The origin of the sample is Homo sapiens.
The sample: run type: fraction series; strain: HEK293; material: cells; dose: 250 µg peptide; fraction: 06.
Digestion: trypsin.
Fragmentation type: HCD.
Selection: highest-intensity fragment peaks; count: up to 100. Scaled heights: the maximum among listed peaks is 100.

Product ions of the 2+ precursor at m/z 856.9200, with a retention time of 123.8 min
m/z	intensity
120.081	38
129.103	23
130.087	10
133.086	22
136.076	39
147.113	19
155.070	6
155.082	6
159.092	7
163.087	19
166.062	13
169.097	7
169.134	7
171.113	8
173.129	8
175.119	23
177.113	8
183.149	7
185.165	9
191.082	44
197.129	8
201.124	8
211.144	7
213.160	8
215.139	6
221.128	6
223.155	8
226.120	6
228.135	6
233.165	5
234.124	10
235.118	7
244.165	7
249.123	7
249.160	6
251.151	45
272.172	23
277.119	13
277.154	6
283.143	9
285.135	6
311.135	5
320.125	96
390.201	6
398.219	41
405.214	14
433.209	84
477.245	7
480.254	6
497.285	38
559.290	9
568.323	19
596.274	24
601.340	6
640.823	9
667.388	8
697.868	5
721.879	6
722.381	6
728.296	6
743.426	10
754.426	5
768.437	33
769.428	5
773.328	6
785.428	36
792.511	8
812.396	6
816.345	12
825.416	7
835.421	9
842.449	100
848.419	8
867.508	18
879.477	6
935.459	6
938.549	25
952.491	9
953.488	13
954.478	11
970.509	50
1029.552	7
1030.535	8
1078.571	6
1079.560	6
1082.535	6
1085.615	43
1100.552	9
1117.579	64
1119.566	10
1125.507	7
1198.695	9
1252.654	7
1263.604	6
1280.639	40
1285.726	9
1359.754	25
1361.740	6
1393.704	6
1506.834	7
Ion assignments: 175.119: y1 +R; 272.172: y2 +P; 601.340: y5 +SNK; 785.428: y7 +PS; 842.449: y8 +G; 970.509: y9 +Q; 1117.579: y10 +F; 559.290: y10++; 1280.639: y11 +Y; 640.823: y11++; 191.082: b1 +(carb)-F; 320.125: b2 +E; 433.209: b3 +L; 596.274: b4 +Y; 497.285: y4-NH3; 825.416: y8-NH3; 952.491: y9-H2O; 953.488: y9-NH3; 477.245: y9-NH3++; 1100.552: y10-NH3; 1263.604: y11-NH3; 163.087: a1; 405.214: a3; 848.419: parent-NH3++; 155.082: internal GP; 249.160: internal LY-CO; 277.154: internal LY; 283.143: internal QGP; 120.081: F immonium; 136.076: Y immonium
Leading candidate: (carb)-FELYFQGPSSNKPR (confidence 99%)
Monoisotopic mass: 1711.8318 Da | Bond coverage: 10 of 13 | Protein: DNA replication licensing factor MCM7 (MCM7, P33993) | Protein's organism: Homo sapiens | Observed mass: 1711.825 Da